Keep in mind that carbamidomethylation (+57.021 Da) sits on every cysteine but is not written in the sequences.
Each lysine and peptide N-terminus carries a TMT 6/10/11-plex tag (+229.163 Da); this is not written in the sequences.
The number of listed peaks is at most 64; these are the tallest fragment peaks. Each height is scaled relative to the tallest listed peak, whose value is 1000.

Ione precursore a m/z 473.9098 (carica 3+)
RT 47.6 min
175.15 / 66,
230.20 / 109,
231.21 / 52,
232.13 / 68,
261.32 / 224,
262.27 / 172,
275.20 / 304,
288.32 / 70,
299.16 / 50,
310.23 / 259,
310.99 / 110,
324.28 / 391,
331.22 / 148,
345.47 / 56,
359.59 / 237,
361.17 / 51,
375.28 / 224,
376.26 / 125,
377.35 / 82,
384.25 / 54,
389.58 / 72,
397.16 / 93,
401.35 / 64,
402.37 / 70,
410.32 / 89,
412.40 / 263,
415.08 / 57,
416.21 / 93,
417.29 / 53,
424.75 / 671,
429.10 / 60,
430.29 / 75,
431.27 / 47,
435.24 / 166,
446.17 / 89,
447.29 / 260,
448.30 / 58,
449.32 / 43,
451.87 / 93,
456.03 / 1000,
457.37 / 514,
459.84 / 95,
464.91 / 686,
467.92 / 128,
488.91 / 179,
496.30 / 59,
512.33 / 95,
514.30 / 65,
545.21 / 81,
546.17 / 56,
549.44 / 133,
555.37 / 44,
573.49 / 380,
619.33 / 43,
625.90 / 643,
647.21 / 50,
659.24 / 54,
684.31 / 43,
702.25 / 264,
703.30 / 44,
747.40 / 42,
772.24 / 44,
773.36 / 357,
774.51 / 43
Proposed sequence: S(ph)LHAEELVGR (confident)
Modifications: phosphorylation on S1 | Error: -3.2 ppm | Share of listed intensity explained: 45% | Bond coverage: 9 of 9 | Protein: Tuberin (TSC2, P49815) | Taxon: Homo sapiens | Stretches of unproven order: none
Matched peaks:
| m/z | ion |
|---|---|
| 456.03 | y8 2+ |
| 324.28 | b3 2+ |
| 573.49 | y5 |
| 773.36 | y7 |
| 275.20 | b3-H3PO4 2+ |
| 702.25 | y6 |
| 412.40 | b2-H3PO4 |
| 359.59 | b4 2+ |
| 375.28 | b5-H3PO4 2+ |
| 488.91 | b6 2+ |
| 331.22 | y3 |
| 549.44 | b3-H3PO4 |
| 467.92 | p-H2O 3+ |
| 512.33 | y9 2+ |
| 397.16 | b1 |
| 545.21 | b7 2+ |
| 232.13 | y2 |
| 175.15 | y1 |
| 496.30 | b7-H3PO4 2+ |
| 647.21 | b3 |
| 703.30 | y6 M+1 |
| 619.33 | a3 |
| 774.51 | y7 M+1 |

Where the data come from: Sample: Homo sapiens. Protease used: trypsin. Precursors were fragmented using CID; instrument: Orbitrap Fusion Lumos. Fragment m/z values are accurate only to about 0.5.